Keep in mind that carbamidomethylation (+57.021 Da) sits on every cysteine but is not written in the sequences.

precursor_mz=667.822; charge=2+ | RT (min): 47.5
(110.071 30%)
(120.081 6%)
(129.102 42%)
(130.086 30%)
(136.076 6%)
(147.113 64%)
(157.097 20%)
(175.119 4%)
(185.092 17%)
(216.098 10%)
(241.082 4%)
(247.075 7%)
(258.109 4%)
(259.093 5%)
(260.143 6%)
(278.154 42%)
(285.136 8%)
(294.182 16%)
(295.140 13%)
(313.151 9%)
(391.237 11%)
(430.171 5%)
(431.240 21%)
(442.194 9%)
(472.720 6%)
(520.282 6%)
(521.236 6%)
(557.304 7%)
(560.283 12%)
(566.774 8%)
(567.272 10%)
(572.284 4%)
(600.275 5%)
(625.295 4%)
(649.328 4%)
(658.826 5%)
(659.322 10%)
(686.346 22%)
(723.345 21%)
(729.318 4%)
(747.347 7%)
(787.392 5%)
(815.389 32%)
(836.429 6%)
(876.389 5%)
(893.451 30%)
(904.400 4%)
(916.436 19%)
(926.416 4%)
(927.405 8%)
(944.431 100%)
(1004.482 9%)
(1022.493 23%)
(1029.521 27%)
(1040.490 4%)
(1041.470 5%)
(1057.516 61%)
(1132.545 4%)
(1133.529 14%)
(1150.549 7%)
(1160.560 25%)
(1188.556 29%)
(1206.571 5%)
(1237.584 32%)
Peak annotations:
y1	147.113
y2	294.182
y3	431.240
y4	560.283
y5	723.345
y6	836.429
y7	893.451
y8	1022.493
y9	1150.549
y10	1237.584
b2	185.092
b3	313.151
b4	442.194
b8	904.400
b9	1041.470
b9 2+	521.236
y1-H2O	129.102
y1-NH3	130.086
y8-H2O	1004.482
y9-H2O	1132.545
y9-NH3	1133.529
y9-H2O 2+	566.774
y9-NH3 2+	567.272
b3-H2O	295.140
a2	157.097
internal-SQ	216.098
internal-QE	258.109
internal-HF	285.136
internal-YEH	430.171
imm. H	110.071
imm. F	120.081
imm. Y	136.076
Match: PSQEGLYEHFK (prob. 99%)
PTMs: none | Chemical formula: C61H87N15O19 | Explained intensity: 51% | Taxon: Dehalobacter restrictus | Neutral mass: 1333.629 Da

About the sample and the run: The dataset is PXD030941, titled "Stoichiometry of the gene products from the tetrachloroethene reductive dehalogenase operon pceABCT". The sample was obtained from Dehalobacter restrictus. Proteolysis was carried out with trypsin. Instrument: Orbitrap Exploris 480; fragmentation: HCD.